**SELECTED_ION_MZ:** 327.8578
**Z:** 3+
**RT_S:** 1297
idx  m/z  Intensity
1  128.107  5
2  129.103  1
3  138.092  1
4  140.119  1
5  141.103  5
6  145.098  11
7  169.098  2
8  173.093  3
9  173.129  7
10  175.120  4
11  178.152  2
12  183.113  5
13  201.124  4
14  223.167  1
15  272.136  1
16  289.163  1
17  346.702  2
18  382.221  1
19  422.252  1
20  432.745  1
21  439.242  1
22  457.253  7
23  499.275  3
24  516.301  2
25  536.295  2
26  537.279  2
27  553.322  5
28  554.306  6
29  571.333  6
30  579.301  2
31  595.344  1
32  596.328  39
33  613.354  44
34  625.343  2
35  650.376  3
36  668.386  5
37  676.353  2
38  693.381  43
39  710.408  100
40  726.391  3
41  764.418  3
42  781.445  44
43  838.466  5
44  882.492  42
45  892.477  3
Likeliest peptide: VTAPPARNR
Probability: 0.99
Modified residues: none | Molecular formula: C41H72N16O12 | Precursor mass error: +0.0 ppm | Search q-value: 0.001
Labelled peaks:
141.103  int(AP-CO)
145.098  int(TA-CO)
169.098  int(AP)
173.093  int(TA)
173.129  a2
175.120  y1
183.113  b2-H2O
201.124  b2
272.136  y2-NH3
289.163  y2
422.252  int(PPAR)
432.745  y8-H2O++
439.242  int(PARN)
499.275  y4-NH3
516.301  y4
536.295  int(PPARN)
596.328  y5-NH3
613.354  y5
693.381  y6-NH3
710.408  y6
764.418  y7-NH3
781.445  y7
882.492  y8

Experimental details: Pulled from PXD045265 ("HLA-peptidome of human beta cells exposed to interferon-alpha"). Derived from Homo sapiens. Sample conditions: strain: ECN90 beta-cell line; material: pancreatic beta cells; treatment: interferon-alpha; fraction: even HPLC fractions pool. Was there a digestion step? No, the peptides were measured without protease treatment. Instrument of acquisition: Q Exactive HF.